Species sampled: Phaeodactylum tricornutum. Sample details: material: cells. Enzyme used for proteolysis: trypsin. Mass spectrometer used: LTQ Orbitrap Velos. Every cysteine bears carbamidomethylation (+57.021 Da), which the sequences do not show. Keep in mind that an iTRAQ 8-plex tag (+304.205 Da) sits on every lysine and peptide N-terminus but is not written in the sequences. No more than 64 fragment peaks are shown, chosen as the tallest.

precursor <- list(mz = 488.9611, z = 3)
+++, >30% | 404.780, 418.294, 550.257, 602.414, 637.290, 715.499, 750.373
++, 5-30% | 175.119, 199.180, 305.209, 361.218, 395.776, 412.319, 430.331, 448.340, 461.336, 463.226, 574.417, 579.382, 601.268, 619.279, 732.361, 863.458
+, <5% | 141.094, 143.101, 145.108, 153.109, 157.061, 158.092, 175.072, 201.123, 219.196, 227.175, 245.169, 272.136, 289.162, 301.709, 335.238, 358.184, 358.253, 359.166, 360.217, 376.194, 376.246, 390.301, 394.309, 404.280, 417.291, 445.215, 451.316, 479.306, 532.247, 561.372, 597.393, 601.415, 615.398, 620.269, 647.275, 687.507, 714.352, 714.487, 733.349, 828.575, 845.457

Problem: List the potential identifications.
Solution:
1. IALLLSSSSNR (prob. 99%)

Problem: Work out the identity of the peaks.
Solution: 175.119 [y1+ +R], 289.162 [y2+ +N], 376.194 [y3+ +S], 463.226 [y4+ +S], 550.257 [y5+ +S], 637.290 [y6+ +S], 750.373 [y7+ +L], 863.458 [y8+ +L], 418.294 [b1+ +I], 602.414 [b3+ +AL], 715.499 [b4+ +L], 158.092 [y1-NH3+], 272.136 [y2-NH3+], 358.184 [y3-H2O+], 359.166 [y3-NH3+], 445.215 [y4-H2O+], 532.247 [y5-H2O+], 619.279 [y6-H2O+], 620.269 [y6-NH3+], 732.361 [y7-H2O+], 733.349 [y7-NH3+], 390.301 [a1+], 461.336 [a2+], 574.417 [a3+], 687.507 [a4+], 157.061 [internal SS-H2O], 175.072 [internal SS], 199.180 [internal LL-CO], 201.123 [internal LS], 227.175 [internal LL]

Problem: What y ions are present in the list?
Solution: y1, y2, y3, y4, y5, y6, y7 and y8.

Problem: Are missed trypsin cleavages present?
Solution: No missed sites.

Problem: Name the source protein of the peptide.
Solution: ER membrane protein complex subunit 1 (PHATR_43900, B5Y4Q1), residues 351 to 361.

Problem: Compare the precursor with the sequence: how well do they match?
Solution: The calculated m/z equals 488.9611; accordingly, the error equals 0.0 ppm.